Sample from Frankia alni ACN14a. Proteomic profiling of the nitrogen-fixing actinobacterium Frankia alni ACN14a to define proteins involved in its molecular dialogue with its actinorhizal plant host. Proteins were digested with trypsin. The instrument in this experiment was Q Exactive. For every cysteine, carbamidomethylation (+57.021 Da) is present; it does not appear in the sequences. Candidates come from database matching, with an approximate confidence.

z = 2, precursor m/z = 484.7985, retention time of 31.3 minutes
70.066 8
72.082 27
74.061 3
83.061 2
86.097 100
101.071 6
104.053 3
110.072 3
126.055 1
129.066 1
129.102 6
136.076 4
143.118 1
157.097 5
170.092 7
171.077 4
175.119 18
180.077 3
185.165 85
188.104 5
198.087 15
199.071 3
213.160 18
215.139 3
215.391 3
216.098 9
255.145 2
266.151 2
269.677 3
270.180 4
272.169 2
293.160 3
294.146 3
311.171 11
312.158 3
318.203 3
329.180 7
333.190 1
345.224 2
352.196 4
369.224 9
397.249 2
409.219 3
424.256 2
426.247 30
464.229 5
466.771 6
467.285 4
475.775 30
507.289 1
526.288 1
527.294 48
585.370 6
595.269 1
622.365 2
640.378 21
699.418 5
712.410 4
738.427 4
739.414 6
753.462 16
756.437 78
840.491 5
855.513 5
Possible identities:
- LVGNTPLVR (prob. 99%)
Modifications: none; Formula: C43H77N13O12; Error: +1.0 ppm; Matched intensity: 55%; From protein: Cysteine synthase (cysK, Q0RKG4); Residues: 10-18; Organism: Frankia alni; Precursor neutral mass: 967.582 Da; Stretches of unproven order: T5-V8
Annotated peaks: 175.119: y1 | 585.370: y5 | 699.418: y6 | 756.437: y7 | 855.513: y8 | 213.160: b2 | 270.180: b3 | 738.427: y7-H2O | 739.414: y7-NH3 | 185.165: a2 | 129.102: VG-CO internal | 157.097: VG internal | 70.066: immonium P | 72.082: immonium V | 74.061: immonium T | 86.097: immonium L/I
Apparently also in the isolation window: QSLLTGPPR [z=2] - 216.098: b2 | 329.180: b3 | 369.224: y3 | 426.247: y4 | 527.294: y5 | 640.378: y6 | 753.462: y7 | 840.491: y8